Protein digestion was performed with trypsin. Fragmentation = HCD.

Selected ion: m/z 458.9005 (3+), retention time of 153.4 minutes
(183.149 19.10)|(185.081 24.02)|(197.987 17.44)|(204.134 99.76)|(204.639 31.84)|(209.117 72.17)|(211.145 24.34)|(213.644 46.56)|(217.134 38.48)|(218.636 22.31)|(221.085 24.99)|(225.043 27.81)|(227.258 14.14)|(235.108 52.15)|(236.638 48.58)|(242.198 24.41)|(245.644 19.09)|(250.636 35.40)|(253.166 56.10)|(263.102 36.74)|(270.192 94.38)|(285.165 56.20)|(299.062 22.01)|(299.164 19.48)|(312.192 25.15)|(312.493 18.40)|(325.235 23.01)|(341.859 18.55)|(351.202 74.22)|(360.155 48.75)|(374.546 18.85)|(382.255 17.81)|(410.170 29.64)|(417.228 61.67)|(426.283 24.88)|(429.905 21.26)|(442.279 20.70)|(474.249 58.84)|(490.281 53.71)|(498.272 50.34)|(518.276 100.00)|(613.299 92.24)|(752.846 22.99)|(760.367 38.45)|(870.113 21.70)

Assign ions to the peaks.
y2 +GK 204.134 | y3 +F 351.202 | y4 +F 498.272 | y5 +D 613.299 | y6 +F 760.367 | b2 +RI 270.192 | b3 +M(ox) 417.228 | b3^2 209.117 | b4 +T 518.276 | b2-NH3 253.166 | b4-H2O^2 250.636 | b5-H2O^2 299.164 | a2 242.198 | a4 490.281 | int FD-CO 235.108 | int FD 263.102 | int PFD 360.155 | int FDF 410.170

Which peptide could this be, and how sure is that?
- RIM(ox)TPFDFFGK (99%)

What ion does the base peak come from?
m/z 518.276: b4, the first 4 residues (RIMT), charge 1+.

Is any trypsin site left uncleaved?
Yes: after R1 (1 in all).